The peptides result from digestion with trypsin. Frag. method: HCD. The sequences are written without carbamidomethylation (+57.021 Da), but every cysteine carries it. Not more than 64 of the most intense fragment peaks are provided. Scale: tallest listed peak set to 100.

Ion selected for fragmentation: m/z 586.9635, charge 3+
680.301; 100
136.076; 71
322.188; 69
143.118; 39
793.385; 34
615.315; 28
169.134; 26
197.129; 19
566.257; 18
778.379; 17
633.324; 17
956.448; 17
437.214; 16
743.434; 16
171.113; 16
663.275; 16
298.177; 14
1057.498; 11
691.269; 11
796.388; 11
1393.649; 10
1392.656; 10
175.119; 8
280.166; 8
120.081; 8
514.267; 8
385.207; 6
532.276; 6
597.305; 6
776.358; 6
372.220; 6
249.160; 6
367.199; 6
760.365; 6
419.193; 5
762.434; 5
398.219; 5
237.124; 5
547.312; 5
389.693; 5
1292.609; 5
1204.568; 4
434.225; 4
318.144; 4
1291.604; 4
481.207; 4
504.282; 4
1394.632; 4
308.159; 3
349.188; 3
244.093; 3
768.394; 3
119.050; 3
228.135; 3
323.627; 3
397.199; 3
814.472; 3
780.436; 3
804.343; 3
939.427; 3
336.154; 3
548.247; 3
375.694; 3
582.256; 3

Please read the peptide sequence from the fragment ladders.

The precursor at m/z 586.9635, charge 3+, has a neutral mass of 1757.869 Da.

The y ions, taken from the C-terminus, build up from water plus a proton (19.018):
y1 175.119: +156.101 = R
y2 322.188: +147.069 = F
y3 437.214: +115.026 = D
y4 566.257: +129.043 = E
y5 680.301: +114.044 = N
y6 793.385: +113.084 = L/I
y7 956.448: +163.063 = Y
y8 1057.498: +101.050 = T
y9 1204.568: +147.070 = F
y10 1291.604: +87.036 = S
y11 1392.656: +101.052 = T
What remains between the final y ion and the whole peptide (MH+)? 366.22 = a gap, not read here

From these steps alone: (366.22 Da)TSFTYLNEDFR. Any L could be I.

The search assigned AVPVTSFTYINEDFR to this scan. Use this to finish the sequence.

AVPV accounts for the 366.22 gap (calc. 366.227).
Total: 1757.862 Da calculated, 1757.869 Da from the precursor.

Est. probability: 99%
Explained peaks:
680.30,y5
136.08,Imm-Y
322.19,y2
143.12,a2
793.39,y6
169.13,internal VP-CO
197.13,internal VP
566.26,y4
633.32,internal PVTSFT
956.45,y7
437.21,y3
171.11,b2
663.28,y5-NH3
298.18,internal PVT
1057.50,y8
1393.65,y11 isotope
1392.66,y11
175.12,y1
280.17,internal PVT-H2O
120.08,Imm-F
385.21,internal PVTS
532.28,internal PVTSF
776.36,y6-NH3
1292.61,y10 isotope
1204.57,y9
318.14,internal TSF-H2O
1291.60,y10
244.09,internal NE
228.14,internal IN
397.20,y6^2+
939.43,y7-NH3
336.15,internal TSF
548.25,y4-H2O
Probable co-eluting peptide: IHFPLATYAPVISAEK, 3+, precursor 586.33. Ions: b3 398.22, y4 434.23, y5 547.31, y7 743.43, y8 814.47